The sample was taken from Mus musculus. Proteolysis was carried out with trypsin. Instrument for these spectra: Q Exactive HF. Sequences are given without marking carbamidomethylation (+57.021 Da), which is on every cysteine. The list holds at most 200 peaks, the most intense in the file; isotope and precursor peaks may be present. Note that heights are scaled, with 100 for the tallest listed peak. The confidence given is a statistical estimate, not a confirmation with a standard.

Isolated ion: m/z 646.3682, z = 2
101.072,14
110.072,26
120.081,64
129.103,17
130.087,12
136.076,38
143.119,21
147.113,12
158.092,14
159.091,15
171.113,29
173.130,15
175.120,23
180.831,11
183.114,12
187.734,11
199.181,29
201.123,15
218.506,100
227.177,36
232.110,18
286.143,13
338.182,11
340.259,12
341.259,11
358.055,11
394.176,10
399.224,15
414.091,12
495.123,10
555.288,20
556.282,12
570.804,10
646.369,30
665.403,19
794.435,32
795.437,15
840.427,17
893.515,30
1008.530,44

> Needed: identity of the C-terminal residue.
Arginine [R].

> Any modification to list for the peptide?
No reportable modification.

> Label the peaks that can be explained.
m/z 136.08: Y immonium
m/z 143.12: a2
m/z 158.09: y1-NH3
m/z 171.11: b2
m/z 175.12: y1
m/z 286.14: internal GLD
m/z 338.18: y2
m/z 399.22: b4
m/z 646.37: p²⁺
m/z 665.40: y5
m/z 794.44: y6
m/z 795.44: y6 13C
m/z 893.52: y7
m/z 1008.53: y8

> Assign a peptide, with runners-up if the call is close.
  LGLDVEIITYR [99%]

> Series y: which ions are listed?
y1, y2, y5, y6, y7 and y8.